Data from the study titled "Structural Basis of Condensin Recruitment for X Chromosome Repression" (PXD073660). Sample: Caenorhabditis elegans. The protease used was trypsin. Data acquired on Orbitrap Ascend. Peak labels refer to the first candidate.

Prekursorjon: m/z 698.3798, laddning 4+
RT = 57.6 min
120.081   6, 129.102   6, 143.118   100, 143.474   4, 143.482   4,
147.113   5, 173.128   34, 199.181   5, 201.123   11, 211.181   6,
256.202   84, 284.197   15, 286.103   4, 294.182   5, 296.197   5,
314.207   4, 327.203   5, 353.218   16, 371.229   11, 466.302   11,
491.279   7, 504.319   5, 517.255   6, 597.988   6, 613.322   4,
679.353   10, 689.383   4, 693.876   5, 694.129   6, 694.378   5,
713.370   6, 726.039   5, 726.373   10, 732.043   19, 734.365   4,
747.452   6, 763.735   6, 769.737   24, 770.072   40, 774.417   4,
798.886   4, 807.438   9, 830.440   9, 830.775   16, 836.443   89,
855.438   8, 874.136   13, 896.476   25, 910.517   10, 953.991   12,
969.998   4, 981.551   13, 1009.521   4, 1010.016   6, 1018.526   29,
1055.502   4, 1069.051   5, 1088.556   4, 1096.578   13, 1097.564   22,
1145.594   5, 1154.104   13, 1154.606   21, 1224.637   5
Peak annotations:
mz,ion
147.113,y1
294.182,y2
504.319,y4
747.452,y6
910.517,y7
981.551,y8
491.279,y8^2
1096.578,y9
1224.637,y10
734.365,y12^2
798.886,y13^2
613.322,y15^3
969.998,y16^2
1018.526,y17^2
679.353,y17^3
1069.051,y18^2
1097.564,y19^2
732.043,y19^3
1154.104,y20^2
769.737,y20^3
807.438,y21^3
836.443,y22^3
874.136,y23^3
284.197,b2
371.229,b3
129.102,y1-18
1009.521,y17-18^2
1010.016,y17-17^2
1088.556,y19-18^2
1145.594,y20-17^2
353.218,b3-18
466.302,b4-18
896.476,b16-18^2
143.118,a1
256.202,a2
693.876,precursor-18^4
694.129,precursor-17^4
173.128,int. IS-28
201.123,int. IS
296.197,int. ISI-18
314.207,int. ISI
327.203,int. PTK
120.081,imm. F
694.378,precursor-17^4 isotope
770.072,y20^3 isotope
1154.606,y20^2 isotope
Ranking:
1) [Carbamidomethyl]-IISILGTPTKLENEQDAYSRPLFK: 70%
Precursor neutral mass: 2789.490 Da